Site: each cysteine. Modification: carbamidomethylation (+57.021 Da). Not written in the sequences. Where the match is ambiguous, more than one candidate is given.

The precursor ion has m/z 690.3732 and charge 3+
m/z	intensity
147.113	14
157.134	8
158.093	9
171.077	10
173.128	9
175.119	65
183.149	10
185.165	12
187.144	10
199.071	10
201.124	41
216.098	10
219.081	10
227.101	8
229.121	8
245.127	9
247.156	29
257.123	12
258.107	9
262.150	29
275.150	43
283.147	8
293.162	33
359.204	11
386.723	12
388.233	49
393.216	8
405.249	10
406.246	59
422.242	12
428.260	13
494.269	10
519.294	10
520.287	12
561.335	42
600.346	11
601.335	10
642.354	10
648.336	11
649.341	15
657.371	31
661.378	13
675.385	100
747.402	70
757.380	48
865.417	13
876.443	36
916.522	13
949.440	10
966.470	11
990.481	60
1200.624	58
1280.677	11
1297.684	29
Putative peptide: [Acetyl]-LHLPTAPPPLNEGESLVSR (0.90)
Modifications: acetylation on the N-terminus; Elemental formula: C92H149N25O29; Share of listed intensity explained: 69%; From protein: Isoform 2 of Ankyrin-2 (Ank2, Q8C8R3-2); Location: 1039-1057; Observed mass: 2068.098 Da; Order not fixed by the main ion series: L1-H2, P4-A6, P9-L10, G13-E14, S15-V17
Peak identities:
b6 675.39
y7 747.40
y1 175.12
y9 990.48
b3 406.25
y11 1200.62
b3-H2O 388.23
b2-H2O 275.15
y5 561.34
int(SL) 201.12
y8 876.44
b2 293.16
b6-H2O 657.37
y12 1297.68
y2 262.15
y12²⁺ 649.34
int(PPLN) 422.24
b7²⁺ 386.72
int(PPPLNE) 648.34
int(PPPLN) 519.29
int(PPPL) 405.25
y2-NH3 245.13
y1-NH3 158.09
int(SL-CO) 173.13

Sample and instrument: Source organism: Mus musculus. Digestion protease: trypsin. Instrument used: Q Exactive Plus.